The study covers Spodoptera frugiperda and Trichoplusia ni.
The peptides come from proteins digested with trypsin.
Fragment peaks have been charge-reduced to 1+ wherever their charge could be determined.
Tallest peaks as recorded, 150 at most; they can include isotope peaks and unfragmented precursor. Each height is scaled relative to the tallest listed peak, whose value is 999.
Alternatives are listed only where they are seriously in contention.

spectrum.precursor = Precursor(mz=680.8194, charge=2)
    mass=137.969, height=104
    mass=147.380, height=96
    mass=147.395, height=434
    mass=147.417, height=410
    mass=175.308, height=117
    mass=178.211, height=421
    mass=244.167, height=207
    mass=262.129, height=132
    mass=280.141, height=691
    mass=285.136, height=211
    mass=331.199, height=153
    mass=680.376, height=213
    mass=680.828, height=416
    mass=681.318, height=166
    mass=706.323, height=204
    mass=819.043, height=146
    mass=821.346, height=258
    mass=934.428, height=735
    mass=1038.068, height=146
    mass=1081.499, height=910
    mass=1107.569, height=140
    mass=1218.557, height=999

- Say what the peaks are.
  y2 = 244.167 | y3 = 331.199 | y6 = 706.323 | y7 = 821.346 | y8 = 934.428 | y9 = 1081.499 | y10 = 1218.557 | b3 = 280.141 | b3-H2O = 262.129 | internal-HF = 285.136

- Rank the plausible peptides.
  AAHFLDNC[+57.0215]TSPK - firm, 99%

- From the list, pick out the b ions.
  b3.